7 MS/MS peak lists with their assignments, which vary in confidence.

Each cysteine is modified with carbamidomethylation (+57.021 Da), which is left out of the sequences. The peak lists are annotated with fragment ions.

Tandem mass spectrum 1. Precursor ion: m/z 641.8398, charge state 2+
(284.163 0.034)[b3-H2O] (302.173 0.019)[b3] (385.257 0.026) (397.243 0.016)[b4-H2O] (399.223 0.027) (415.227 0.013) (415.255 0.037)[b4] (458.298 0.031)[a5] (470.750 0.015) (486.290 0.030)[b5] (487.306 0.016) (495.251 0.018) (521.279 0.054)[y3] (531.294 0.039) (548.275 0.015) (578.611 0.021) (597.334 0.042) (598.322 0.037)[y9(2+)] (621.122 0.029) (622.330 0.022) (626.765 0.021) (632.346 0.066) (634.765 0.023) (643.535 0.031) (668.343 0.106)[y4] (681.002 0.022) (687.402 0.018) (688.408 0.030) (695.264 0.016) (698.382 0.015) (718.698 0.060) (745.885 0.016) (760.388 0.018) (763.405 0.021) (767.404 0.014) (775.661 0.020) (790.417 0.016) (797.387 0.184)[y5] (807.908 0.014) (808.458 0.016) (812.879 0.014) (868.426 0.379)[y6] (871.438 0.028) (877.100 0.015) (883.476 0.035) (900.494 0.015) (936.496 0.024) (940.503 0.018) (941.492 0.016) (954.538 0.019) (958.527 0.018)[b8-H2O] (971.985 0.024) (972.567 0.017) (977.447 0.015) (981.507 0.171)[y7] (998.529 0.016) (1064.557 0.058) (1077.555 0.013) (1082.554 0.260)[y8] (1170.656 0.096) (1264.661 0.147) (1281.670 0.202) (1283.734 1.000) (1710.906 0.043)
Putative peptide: SLTIAEFK[+86.0368]CK
Probability: 0.85
Modified residues: hydroxyisobutyrylation on K8; Matched intensity: 35%

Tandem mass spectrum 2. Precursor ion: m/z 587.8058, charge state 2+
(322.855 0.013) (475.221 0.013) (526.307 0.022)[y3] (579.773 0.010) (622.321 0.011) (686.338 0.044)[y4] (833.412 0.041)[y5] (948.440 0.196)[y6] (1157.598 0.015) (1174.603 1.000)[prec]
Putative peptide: LIDFCHK[+86.0368]R
Probability: 0.85
Modified residues: hydroxyisobutyrylation on K7; Matched intensity: 95%

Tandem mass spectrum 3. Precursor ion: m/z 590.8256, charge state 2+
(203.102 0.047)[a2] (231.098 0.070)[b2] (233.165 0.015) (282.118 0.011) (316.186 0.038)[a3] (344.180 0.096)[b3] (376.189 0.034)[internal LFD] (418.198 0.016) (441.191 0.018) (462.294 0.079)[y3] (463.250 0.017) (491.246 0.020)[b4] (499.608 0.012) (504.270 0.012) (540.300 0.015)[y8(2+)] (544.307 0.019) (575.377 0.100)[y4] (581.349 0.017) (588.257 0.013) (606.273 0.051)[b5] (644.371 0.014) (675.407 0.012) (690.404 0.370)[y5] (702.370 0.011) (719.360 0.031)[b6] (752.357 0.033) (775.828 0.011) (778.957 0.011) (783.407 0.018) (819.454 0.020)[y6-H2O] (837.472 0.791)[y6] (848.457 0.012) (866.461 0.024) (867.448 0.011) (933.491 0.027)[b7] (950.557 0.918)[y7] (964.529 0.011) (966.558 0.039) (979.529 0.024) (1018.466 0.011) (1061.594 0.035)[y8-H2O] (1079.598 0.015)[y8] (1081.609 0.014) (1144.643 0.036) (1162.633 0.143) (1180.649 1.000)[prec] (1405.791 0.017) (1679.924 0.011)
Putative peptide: TELFDLK[+86.0368]TK
Probability: 0.85
Modified residues: hydroxyisobutyrylation on K7; Matched intensity: 86%

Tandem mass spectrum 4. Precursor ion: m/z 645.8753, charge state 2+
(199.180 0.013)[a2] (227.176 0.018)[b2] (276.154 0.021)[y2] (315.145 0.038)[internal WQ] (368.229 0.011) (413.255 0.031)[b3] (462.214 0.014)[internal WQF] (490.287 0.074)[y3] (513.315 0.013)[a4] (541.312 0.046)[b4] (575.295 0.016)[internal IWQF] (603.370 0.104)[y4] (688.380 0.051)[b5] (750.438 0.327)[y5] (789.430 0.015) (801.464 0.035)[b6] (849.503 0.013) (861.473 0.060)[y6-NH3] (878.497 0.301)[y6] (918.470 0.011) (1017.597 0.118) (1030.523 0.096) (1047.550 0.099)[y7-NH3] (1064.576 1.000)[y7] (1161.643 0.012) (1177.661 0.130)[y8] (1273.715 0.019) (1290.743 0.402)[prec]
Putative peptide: IIWQFIK[+86.0368]EK
Probability: 0.90
Modified residues: hydroxyisobutyrylation on K7; Matched intensity: 90%

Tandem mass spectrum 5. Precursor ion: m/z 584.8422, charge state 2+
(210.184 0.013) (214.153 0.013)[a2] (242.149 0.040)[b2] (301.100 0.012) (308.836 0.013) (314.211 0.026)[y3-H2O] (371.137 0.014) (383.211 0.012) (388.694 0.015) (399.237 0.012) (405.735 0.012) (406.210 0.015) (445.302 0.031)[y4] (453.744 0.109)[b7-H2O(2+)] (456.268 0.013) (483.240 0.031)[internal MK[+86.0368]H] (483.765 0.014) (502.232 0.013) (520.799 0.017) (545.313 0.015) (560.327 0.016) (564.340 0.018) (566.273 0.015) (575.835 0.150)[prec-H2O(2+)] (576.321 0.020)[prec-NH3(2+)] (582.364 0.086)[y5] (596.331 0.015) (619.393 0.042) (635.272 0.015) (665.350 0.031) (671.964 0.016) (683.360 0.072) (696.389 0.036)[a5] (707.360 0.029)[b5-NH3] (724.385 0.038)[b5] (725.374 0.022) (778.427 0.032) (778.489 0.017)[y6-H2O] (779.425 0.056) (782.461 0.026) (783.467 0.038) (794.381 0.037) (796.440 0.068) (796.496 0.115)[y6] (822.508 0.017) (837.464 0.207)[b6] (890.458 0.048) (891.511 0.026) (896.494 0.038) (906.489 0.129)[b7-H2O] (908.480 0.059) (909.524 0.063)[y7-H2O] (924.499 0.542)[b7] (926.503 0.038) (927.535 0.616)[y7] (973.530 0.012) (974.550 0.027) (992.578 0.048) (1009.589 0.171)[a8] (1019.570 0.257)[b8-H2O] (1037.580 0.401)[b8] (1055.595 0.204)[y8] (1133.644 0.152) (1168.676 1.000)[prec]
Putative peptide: LQMK[+86.0368]HLSLL
Probability: 0.90
Modified residues: hydroxyisobutyrylation on K4; Matched intensity: 79%; Cleavage: one end was not made by the enzyme

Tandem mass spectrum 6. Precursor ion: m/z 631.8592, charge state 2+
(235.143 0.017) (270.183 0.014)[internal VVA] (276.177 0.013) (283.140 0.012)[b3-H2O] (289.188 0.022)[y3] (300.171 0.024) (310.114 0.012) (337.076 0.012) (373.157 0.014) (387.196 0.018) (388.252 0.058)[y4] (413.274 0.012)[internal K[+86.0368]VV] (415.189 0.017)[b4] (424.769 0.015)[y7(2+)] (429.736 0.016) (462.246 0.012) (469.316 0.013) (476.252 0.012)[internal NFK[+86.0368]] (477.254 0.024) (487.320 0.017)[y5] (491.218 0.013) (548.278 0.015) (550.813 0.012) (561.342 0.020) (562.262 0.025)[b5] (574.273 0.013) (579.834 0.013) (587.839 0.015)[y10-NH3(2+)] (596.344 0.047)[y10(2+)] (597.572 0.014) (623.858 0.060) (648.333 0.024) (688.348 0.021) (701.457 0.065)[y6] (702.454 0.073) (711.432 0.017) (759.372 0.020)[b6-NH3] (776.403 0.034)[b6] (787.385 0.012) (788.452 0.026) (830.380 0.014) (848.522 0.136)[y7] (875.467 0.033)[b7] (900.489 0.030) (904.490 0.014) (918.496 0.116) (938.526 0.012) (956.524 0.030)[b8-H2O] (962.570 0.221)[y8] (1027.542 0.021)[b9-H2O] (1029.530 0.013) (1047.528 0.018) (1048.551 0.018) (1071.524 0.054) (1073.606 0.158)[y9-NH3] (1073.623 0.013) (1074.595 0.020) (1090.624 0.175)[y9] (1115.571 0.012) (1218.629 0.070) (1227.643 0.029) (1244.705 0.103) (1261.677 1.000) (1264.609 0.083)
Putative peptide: ATQNFK[+86.0368]VVAAK
Probability: 0.90
Modified residues: hydroxyisobutyrylation on K6; Matched intensity: 35%

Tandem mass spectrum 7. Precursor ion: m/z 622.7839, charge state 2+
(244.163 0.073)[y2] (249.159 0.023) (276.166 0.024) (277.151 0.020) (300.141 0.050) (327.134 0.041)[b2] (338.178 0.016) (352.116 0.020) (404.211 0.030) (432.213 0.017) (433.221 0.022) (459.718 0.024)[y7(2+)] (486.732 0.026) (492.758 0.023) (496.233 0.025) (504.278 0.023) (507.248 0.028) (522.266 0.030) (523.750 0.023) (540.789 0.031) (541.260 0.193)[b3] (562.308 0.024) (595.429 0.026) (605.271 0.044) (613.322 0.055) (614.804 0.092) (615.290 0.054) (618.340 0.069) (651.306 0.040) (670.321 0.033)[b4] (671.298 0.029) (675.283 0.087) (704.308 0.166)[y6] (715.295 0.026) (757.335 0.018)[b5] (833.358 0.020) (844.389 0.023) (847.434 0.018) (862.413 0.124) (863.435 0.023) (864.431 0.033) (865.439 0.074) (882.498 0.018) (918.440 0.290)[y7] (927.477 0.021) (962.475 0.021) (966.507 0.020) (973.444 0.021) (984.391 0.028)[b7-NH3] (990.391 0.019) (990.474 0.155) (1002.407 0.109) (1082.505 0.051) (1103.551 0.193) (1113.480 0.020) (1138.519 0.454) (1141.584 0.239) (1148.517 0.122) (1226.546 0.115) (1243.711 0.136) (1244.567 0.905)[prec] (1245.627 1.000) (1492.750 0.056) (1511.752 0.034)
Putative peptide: YYK[+86.0368]ESEDPK
Probability: 0.40

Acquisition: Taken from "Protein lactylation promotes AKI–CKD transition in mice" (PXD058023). Sample from Mus musculus. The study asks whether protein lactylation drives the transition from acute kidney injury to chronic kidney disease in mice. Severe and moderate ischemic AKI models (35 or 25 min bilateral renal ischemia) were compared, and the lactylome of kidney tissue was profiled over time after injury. The digest was prepared with trypsin. Tandem mass spectra were obtained on timsTOF Pro. Note that fragments of known charge are reported as if singly charged.